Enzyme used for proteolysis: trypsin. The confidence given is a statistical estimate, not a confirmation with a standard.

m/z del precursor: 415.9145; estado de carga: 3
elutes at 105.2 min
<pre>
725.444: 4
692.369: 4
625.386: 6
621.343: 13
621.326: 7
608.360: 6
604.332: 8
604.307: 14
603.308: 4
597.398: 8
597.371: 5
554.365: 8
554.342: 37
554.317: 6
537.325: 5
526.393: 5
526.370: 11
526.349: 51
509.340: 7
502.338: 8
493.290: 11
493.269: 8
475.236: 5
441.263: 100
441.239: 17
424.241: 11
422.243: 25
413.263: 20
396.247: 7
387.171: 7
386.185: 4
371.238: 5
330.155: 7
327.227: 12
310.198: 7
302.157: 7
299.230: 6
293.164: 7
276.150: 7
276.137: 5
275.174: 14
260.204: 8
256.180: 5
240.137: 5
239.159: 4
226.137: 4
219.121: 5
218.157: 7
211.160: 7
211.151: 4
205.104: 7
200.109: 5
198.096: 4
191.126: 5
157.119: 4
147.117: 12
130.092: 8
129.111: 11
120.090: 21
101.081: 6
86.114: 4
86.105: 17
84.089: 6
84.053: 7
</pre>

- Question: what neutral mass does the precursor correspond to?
  Evaluating 3 × (m/z − 1.00728) gives 1244.722 Da.

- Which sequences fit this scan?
  RVANLAQAFGAK
ID confidence: 0.99
Competing matches: none found

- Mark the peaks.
  b(4) (441.263); a(5) (526.349); b(5) (554.342); y(4) (422.243); y(3) (275.174); y(6)-17 (604.307); y(6) (621.343); y(1) (147.117); b(4)-17 (424.241); b(6)-17 (608.360); b(6) (625.386); b(2) (256.180); b(5)-17 (537.325); int. AFG (276.137)